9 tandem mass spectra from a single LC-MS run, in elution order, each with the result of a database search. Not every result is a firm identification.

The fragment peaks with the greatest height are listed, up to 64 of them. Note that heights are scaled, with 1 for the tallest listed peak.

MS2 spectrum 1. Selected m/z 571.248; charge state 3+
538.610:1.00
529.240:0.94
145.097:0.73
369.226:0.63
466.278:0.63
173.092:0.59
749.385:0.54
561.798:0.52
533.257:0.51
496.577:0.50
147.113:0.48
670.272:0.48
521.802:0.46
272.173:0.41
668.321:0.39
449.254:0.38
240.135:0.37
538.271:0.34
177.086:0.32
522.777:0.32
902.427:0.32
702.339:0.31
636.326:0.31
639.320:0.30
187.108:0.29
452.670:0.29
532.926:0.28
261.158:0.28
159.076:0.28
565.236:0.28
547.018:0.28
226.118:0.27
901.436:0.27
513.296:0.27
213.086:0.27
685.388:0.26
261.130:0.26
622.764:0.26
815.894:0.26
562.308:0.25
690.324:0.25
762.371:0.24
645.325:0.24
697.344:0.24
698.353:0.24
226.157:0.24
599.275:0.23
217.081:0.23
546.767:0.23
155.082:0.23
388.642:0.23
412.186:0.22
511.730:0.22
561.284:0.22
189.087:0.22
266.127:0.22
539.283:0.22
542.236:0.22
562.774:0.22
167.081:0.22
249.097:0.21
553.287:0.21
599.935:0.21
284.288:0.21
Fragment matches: none
Proposed peptide: unassigned

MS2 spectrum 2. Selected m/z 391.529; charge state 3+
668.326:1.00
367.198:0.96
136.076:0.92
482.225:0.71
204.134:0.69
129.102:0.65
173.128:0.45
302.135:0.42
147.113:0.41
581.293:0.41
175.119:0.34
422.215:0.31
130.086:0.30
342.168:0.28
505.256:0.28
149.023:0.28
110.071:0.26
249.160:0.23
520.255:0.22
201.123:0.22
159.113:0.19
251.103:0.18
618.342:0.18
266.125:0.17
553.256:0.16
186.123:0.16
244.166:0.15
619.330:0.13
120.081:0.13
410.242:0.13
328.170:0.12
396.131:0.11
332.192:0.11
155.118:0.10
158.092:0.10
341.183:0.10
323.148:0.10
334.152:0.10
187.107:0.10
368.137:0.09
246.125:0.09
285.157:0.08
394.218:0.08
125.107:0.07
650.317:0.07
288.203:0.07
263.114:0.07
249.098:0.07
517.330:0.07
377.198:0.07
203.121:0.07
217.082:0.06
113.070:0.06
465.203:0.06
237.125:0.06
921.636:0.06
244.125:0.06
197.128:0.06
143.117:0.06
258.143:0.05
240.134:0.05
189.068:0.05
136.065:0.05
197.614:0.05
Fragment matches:
129.102,b2++
158.092,y1-NH3
175.119,y1
377.198,y3
505.256,y4
618.342,y5
650.317,b5-H2O
668.326,b5
Proposed peptide: KKS[Phospho]MIQAMR
Certainty: tentative, 50%

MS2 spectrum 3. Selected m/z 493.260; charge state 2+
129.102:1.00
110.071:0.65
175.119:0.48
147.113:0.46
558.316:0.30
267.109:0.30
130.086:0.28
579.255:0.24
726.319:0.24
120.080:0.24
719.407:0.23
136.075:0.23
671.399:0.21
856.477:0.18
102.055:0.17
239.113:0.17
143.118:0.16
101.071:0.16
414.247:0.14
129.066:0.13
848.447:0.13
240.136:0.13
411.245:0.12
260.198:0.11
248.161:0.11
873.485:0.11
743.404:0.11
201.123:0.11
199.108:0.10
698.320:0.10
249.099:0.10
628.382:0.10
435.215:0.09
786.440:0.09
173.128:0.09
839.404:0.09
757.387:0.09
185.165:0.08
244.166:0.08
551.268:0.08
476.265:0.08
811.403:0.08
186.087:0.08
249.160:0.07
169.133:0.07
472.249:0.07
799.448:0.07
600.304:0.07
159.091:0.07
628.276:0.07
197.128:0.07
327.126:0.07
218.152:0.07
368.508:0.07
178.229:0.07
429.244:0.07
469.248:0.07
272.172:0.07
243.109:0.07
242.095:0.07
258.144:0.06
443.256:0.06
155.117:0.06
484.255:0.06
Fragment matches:
102.055,imm(E)
110.071,imm(H)
120.080,imm(F)
129.102,y1-H2O
130.086,y1-NH3
147.113,y1
239.113,a2
249.099,b2-H2O
260.198,y2
267.109,b2
484.255,parent-H2O++
579.255,b6
698.320,a7
719.407,y7
726.319,b7
811.403,a8
839.404,b8
848.447,y8
Proposed peptide: HEGPSAFLK
Certainty: leaning, 75%

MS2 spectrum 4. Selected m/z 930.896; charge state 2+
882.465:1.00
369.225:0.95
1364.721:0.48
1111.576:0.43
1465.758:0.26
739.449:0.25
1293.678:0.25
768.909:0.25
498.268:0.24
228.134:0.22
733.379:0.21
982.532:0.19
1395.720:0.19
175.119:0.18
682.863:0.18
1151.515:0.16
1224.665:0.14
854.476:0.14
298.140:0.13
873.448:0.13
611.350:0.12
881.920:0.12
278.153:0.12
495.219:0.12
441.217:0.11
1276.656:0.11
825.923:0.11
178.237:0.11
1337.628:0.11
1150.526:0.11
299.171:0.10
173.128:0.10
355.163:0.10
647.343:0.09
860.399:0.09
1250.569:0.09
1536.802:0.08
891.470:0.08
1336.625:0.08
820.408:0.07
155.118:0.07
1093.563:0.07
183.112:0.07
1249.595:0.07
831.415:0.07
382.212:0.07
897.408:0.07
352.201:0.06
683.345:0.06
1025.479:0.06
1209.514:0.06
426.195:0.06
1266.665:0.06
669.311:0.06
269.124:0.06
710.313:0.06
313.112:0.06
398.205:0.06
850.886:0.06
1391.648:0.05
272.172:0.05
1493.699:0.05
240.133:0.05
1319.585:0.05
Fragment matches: none
Proposed peptide: unassigned

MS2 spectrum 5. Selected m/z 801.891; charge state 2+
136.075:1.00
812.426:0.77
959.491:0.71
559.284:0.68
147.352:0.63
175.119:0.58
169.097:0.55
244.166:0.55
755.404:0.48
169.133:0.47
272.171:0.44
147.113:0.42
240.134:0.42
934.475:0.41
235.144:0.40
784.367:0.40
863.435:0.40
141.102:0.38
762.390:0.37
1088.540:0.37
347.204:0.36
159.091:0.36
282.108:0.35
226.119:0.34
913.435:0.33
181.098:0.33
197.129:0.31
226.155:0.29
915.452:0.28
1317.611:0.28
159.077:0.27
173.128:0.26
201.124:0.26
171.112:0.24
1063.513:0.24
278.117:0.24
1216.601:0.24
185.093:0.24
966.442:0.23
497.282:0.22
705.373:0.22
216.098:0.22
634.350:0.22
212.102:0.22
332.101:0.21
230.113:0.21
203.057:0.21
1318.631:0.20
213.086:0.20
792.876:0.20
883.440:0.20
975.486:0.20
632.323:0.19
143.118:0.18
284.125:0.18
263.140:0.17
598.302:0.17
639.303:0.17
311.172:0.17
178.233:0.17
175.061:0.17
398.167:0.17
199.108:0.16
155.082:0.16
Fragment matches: none
Proposed peptide: no peptide assigned

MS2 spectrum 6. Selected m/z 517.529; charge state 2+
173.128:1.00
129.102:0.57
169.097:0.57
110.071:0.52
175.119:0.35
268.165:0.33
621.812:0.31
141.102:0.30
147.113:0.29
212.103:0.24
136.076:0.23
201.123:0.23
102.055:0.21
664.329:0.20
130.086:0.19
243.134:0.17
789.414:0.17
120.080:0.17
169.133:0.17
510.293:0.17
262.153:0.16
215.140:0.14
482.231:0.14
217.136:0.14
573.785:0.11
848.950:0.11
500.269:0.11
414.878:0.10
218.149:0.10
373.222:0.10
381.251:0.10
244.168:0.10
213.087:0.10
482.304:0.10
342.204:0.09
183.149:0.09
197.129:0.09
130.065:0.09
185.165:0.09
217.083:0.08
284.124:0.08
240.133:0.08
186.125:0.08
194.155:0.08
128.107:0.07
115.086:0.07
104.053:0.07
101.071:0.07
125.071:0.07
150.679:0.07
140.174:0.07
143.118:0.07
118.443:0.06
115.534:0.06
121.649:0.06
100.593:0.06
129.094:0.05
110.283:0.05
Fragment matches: none
Proposed peptide: none found

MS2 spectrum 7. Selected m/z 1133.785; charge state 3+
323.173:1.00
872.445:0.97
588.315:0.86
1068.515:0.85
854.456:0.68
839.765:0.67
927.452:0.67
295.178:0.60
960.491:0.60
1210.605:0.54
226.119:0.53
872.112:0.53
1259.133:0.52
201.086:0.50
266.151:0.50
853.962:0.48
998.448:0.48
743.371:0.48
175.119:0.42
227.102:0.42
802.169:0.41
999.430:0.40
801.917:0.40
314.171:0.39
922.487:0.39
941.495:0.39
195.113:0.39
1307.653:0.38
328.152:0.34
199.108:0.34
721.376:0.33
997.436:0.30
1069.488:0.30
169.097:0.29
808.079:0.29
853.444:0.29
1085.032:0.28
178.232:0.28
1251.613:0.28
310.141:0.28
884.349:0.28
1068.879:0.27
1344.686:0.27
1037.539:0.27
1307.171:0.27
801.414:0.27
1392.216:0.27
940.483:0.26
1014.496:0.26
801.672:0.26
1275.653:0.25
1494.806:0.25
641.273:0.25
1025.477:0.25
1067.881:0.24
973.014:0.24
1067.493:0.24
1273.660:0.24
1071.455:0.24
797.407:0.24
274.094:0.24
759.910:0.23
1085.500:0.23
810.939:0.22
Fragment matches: none
Proposed peptide: no peptide assigned

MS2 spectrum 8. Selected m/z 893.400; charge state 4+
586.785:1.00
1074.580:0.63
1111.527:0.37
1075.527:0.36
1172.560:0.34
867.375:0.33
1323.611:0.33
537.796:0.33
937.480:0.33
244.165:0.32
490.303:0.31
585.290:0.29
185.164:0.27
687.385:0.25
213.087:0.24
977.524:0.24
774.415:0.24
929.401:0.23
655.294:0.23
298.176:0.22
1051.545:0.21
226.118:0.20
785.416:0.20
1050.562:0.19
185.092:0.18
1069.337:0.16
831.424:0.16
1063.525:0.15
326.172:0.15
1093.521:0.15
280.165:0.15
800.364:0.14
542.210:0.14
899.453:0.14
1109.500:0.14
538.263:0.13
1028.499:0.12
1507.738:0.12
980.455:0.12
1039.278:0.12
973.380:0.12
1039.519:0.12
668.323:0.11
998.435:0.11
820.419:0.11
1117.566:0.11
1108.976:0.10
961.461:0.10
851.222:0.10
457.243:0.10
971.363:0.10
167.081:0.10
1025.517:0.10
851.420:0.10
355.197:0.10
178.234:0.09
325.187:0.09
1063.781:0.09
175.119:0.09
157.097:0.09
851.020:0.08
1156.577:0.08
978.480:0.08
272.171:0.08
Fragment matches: none
Proposed peptide: none found

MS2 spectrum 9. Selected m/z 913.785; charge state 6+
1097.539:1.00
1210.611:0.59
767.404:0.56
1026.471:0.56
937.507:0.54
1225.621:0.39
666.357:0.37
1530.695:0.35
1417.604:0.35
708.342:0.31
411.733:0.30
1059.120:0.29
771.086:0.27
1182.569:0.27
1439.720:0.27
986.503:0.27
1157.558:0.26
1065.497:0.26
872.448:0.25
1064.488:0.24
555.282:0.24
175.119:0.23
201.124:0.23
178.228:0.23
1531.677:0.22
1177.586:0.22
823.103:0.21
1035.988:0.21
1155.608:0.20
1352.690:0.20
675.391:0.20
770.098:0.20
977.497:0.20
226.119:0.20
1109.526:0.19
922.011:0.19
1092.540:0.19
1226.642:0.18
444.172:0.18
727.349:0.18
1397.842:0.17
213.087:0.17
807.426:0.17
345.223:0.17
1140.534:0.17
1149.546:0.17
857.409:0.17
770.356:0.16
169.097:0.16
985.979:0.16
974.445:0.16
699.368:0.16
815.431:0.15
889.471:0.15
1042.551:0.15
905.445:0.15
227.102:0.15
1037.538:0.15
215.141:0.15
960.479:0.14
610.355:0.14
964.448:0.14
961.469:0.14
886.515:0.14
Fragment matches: none
Proposed peptide: unidentified

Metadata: This one is from Mus musculus. Sample details: strain: C57; material: sensorimotor cortex homogenate; treatment: monomeric alpha-synuclein (control); time: 3 months post-injection; extract: phosphopeptide enrichment (PolyMAC). Proteins were proteolysed with trypsin. Instrument: Orbitrap Fusion Lumos; fragmentation: HCD.